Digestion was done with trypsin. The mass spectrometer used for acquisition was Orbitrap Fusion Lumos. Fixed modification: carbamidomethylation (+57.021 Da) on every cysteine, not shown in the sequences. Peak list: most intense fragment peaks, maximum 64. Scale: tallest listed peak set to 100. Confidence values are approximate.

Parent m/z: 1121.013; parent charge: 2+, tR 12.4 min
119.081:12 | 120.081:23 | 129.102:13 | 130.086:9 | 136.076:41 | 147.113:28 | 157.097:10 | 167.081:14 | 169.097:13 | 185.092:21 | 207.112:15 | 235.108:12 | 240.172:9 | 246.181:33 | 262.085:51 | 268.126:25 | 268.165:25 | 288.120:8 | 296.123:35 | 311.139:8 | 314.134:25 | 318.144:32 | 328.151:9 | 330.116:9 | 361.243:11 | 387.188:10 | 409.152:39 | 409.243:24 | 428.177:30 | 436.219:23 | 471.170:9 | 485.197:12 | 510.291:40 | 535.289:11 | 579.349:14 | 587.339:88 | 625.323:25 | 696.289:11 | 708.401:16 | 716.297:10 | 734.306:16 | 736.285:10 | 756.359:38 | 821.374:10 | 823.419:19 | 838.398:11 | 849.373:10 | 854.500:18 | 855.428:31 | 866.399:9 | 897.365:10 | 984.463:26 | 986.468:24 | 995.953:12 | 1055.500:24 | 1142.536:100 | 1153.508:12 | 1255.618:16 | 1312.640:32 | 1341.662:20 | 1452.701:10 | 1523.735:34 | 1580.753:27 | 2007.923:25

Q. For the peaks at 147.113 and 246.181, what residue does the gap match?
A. Delta = 99.068; match: valine (V) (residue mass 99.068).

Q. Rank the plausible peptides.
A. TCFYAEQGGQIYDEGYLVK
Est. probability: 0.98

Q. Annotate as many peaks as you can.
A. 262.085 -> b2 | 136.076 -> Y immonium | 409.152 -> b3 | 246.181 -> y2 | 147.113 -> y1 | 1580.753 -> y14-18 | 120.081 -> F immonium | 1341.662 -> y12 | 823.419 -> y7 | 579.349 -> y5 | 129.102 -> y1-18 | 1452.701 -> y13-17 | 471.170 -> int. CFY | 130.086 -> y1-17